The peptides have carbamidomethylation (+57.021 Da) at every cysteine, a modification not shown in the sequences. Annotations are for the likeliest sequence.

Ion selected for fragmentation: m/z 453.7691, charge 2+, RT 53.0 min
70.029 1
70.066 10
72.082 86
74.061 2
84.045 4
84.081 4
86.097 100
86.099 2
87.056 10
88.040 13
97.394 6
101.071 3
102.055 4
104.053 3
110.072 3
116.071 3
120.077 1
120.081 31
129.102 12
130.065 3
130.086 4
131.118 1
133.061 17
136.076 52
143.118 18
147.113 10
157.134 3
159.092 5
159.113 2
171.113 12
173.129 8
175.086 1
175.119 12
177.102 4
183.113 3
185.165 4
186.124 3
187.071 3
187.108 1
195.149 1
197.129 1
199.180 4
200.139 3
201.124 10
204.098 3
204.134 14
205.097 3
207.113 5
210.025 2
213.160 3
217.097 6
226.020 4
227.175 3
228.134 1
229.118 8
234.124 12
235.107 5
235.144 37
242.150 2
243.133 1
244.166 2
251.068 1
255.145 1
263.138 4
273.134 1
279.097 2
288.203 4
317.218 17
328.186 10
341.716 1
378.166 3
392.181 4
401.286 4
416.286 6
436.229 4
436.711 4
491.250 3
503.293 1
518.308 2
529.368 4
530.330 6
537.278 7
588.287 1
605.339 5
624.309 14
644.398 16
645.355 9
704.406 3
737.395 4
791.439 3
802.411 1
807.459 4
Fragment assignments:
72.082: imm V
84.081: imm K-NH3
86.097: imm L/I
88.040: imm D
129.102: y1-H2O
130.086: y1-NH3
136.076: imm Y
143.118: int LG-CO
147.113: y1
171.113: int LG
185.165: int LV-CO
186.124: y2-H2O
187.108: y2-NH3
201.124: int DL-CO
204.134: y2
213.160: int LV
229.118: int DL
235.144: a2
263.138: b2
279.097: int YD
317.218: y3
328.186: int DLV
378.166: b3
392.181: int YDL
416.286: y4
491.250: b4
529.368: y5
644.398: y6
807.459: y7
Candidate: VYDLVLGK
Certainty: 99%
Modified residues: none; Molecular formula: C43H71N9O12; Theoretical neutral mass: 905.5222 Da; Matched intensity: 62%; Source protein: NIPSNAP domain-containing protein (PLOB_00043321, A0ABN8PJP7); Position in protein: 163-170; Species: Porites lobata; Precursor neutral mass: 905.524 Da; Stretches of unproven order: none

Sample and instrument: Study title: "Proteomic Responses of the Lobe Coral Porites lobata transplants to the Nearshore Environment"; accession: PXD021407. Taxonomy: Porites lobata. Experimental condition: material: coral fragment; extract: host S9 post-mitochondrial protein fraction, tryptic digest. Digestion protease: trypsin. Instrument: Q Exactive, HCD.